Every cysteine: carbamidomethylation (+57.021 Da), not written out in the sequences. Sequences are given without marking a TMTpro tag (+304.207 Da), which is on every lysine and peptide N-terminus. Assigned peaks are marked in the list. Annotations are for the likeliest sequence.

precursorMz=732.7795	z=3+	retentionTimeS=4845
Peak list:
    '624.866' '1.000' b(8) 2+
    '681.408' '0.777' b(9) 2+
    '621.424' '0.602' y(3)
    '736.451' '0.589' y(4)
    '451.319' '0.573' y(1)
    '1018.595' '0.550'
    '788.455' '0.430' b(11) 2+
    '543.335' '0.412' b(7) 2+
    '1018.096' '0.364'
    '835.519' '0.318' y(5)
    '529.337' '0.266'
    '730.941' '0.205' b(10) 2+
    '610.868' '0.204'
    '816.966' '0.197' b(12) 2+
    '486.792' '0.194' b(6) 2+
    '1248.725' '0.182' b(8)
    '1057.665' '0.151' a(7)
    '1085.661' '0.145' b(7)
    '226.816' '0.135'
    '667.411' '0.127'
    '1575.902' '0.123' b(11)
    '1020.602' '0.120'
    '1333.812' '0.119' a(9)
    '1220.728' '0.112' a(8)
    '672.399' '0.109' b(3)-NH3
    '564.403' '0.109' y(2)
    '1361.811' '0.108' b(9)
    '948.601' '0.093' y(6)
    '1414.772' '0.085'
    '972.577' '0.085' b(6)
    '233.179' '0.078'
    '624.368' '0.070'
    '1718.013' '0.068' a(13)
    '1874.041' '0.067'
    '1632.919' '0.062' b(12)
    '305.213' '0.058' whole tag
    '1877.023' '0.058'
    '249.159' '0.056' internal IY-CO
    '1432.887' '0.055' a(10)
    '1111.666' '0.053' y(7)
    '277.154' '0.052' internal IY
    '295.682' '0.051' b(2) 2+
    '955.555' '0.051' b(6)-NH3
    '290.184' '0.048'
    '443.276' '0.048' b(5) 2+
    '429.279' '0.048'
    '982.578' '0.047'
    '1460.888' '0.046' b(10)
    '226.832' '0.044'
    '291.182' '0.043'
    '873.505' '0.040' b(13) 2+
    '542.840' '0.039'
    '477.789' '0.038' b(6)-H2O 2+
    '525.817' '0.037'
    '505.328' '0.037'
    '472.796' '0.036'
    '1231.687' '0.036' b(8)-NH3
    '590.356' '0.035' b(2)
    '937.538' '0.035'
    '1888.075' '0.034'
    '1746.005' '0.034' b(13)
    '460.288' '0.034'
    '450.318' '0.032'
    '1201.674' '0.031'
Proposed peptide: ERVPVSIYLVN(deam)GIK
P(correct): 0.99
Alternatives: none found
PTMs: deamidation on N11
Explained intensity: 74%
Bonds covered: 10 of 13
Order not shown by the fragments: E1-R2, V3-V5

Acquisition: Proteins were digested with trypsin. Note that the instrument was Orbitrap Fusion Lumos.